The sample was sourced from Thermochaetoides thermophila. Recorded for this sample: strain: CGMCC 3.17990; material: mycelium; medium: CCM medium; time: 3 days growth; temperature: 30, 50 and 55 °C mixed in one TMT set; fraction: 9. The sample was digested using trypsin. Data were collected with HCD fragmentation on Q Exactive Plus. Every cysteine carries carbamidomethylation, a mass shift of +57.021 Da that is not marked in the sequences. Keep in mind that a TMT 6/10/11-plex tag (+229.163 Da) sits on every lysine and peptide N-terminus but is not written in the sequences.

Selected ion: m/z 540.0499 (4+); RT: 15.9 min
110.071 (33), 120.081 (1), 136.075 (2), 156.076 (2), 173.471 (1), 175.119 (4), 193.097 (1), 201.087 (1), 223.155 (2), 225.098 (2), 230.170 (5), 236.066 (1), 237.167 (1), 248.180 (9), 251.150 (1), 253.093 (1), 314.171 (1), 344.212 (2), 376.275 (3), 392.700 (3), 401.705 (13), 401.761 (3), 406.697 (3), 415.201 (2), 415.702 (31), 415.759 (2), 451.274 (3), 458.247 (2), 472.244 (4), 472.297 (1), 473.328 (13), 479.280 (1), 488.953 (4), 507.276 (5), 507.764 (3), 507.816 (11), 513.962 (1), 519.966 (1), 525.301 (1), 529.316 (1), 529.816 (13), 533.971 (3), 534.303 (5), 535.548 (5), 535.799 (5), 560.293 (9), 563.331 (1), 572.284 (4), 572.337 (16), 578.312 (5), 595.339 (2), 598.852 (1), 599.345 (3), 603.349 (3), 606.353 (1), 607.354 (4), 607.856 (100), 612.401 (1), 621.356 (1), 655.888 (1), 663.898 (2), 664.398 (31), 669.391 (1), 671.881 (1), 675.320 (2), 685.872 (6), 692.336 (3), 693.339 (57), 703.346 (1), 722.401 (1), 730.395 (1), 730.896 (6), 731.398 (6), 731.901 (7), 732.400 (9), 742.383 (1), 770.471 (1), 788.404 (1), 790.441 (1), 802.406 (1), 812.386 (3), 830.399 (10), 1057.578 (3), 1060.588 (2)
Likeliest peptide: NYADHIAELNSARPK
Estimated probability: 99%
Lower-ranked matches: none
Modified residues: only the fixed ones; Monoisotopic mass: 2156.1744 Da; Precursor error: -1.8 ppm; Bonds covered: 11 of 14; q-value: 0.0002; Precursor neutral mass: 2156.170 Da; Order not fixed by the main ion series: N10-R13
Fragment annotation: {"110.07": "immonium H", "136.08": "immonium Y", "201.09": "internal AE", "223.16": "internal HI-CO", "225.10": "internal DH-CO", "230.17": "whole tag", "237.17": "y2^2+", "251.15": "internal HI", "253.09": "internal DH", "314.17": "internal IAE", "344.21": "b1", "376.28": "y1", "406.70": "b5-H2O^2+", "415.70": "b5^2+", "451.27": "y6^2+", "472.24": "b6^2+", "473.33": "y2", "479.28": "a2", "488.95": "y11^3+", "507.28": "b2", "507.76": "b7^2+", "507.82": "y7^2+", "535.55": "parent-H2O^4+", "535.80": "parent-NH3^4+", "563.33": "y8-H2O^2+", "572.28": "b8^2+", "572.34": "y8^2+", "578.31": "b3", "598.85": "y9-H2O^2+", "599.35": "y9-NH3^2+", "607.86": "y9^2+", "612.40": "y3-NH3", "655.89": "y10-NH3^2+", "664.40": "y10^2+", "693.34": "b4", "770.47": "y5-NH3", "790.44": "y12^2+", "802.41": "a5", "812.39": "b5-H2O", "830.40": "b5"}